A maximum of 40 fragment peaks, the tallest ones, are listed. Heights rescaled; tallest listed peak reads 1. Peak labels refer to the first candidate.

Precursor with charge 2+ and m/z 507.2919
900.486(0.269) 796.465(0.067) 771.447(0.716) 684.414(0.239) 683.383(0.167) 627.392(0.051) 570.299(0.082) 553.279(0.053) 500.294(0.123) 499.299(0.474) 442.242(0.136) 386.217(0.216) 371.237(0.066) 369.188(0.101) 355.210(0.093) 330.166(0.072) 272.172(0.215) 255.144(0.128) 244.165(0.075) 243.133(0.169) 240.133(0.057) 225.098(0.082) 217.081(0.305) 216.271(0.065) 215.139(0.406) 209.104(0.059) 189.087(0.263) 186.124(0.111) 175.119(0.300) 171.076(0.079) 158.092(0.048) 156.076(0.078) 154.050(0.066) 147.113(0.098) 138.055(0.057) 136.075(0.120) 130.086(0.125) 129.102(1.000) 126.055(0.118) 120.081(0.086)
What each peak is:
175.119: y1 +R
272.172: y2 +P
386.217: y3 +N
499.299: y4 +I
627.392: y5 +K
684.414: y6 +G
771.447: y7 +S
900.486: y8 +E
243.133: b2 +IE
330.166: b3 +S
158.092: y1-17
255.144: y2-17
369.188: y3-17
215.139: a2
186.124: GK internal
189.087: ES-28 internal
217.081: ES internal
Proposed peptide: IESGKINPR - firm, 99%
Calculated mass: 1012.5665 Da | Bond coverage: 8 of 8 | Order not shown by the fragments: none

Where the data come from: Sample details: material: conidial surface peptides (trypsin shaving); medium: potato dextrose agar. The sample was digested using trypsin. Measured on Q Exactive HF.